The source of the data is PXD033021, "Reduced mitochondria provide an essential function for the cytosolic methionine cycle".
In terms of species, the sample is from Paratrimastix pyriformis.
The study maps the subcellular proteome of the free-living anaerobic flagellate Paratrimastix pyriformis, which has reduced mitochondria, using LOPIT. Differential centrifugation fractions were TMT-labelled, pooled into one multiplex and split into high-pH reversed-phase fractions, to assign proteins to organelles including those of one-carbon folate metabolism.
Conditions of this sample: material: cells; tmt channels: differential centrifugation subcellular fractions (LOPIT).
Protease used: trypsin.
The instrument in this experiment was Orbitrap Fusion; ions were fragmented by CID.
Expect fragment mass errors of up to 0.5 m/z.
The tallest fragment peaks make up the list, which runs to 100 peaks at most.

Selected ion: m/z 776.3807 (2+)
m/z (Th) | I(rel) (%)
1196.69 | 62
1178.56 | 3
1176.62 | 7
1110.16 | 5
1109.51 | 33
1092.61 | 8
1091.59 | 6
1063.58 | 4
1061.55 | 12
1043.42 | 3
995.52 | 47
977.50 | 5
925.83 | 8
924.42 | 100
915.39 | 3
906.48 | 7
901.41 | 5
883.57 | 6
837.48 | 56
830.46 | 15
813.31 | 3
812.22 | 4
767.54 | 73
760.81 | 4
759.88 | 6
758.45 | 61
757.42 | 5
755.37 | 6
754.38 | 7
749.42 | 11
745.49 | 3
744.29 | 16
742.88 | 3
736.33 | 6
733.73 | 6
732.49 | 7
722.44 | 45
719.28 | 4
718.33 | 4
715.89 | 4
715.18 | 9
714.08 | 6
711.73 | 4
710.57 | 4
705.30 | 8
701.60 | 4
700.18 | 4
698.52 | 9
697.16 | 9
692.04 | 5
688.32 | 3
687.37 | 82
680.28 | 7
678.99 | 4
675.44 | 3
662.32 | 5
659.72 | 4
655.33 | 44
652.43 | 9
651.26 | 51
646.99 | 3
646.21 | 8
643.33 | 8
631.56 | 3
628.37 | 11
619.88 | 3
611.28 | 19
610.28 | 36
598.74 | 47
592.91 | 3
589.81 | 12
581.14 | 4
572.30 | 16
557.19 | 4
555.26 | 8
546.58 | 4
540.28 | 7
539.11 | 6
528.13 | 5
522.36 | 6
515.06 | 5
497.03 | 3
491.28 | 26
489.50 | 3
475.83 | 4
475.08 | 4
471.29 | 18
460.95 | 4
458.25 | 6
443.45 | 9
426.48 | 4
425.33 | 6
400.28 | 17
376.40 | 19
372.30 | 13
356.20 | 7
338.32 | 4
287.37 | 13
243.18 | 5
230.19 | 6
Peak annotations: 243.18 b2+, 338.32 b3-H2O+, 356.20 b3+, 376.40 y1+, 425.33 b4-H2O+, 443.45 b4+, 491.28 y2+, 540.28 b5-NH3+, 555.26 y8++, 589.81 y9-H2O++, 598.74 y9++, 628.37 b6+, 651.26 y3+, 652.43 y3+ iso1, 655.33 y10++, 698.52 b7-NH3+, 705.30 y4-NH3+, 715.18 b7+, 722.44 y4+, 767.54 parent-H2O++, 830.46 b8+, 837.48 y5+, 883.57 b9-H2O+, 901.41 b9+, 906.48 y6-H2O+, 924.42 y6+, 977.50 y7-H2O+, 995.52 y7+, 1043.42 b10-H2O+, 1061.55 b10+, 1091.59 y8-H2O+, 1092.61 y8-NH3+, 1109.51 y8+, 1176.62 b11+, 1178.56 y9-H2O+, 1196.69 y9+
Call: ELISNASDAC[+57.0215]DK[+229.1629], probability 99%
Elemental formula: C60[13C]4H107N16[15N]O25S | Monoisotopic mass: 1550.7449 Da | Error: +1.2 ppm | Share of listed intensity explained: 59% | Bond coverage: 10 of 11